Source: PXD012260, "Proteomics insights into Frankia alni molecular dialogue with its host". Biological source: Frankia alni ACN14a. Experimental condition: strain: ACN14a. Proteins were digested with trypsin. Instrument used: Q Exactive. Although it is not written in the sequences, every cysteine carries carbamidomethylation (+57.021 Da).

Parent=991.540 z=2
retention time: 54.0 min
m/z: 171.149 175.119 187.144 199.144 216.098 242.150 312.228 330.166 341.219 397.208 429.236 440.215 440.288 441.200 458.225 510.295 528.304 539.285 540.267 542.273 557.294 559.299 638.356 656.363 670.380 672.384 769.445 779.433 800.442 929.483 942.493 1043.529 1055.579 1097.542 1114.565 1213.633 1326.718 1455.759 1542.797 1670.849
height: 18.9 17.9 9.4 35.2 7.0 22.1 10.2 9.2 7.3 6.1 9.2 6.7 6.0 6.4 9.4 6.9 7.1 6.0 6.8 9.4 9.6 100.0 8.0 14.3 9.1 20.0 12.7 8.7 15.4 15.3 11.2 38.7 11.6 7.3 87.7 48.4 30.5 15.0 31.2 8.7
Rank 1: VVIQSELVANEQLPTWR [99%]
Modified residues: none
Calculated monoisotopic mass: 1981.0633 Da
Measured neutral mass: 1981.065 Da
Residues the ladder does not order: P14-W16
Annotated peaks:
mz,ion
175.119,y1 +R
559.299,y4 +PTW
672.384,y5 +L
800.442,y6 +Q
929.483,y7 +E
1043.529,y8 +N
1114.565,y9 +A
1213.633,y10 +V
1326.718,y11 +L
1455.759,y12 +E
1542.797,y13 +S
1670.849,y14 +Q
199.144,b2 +VV
312.228,b3 +I
440.288,b4 +Q
656.363,b6 +SE
769.445,b7 +L
542.273,y4-NH3
1097.542,y9-NH3
510.295,b5-NH3
638.356,b6-H2O
171.149,a2
216.098,internal-QS
242.150,internal-IQ
330.166,internal-SEL
341.219,internal-VIQ
429.236,internal-SELV
458.225,internal-IQSE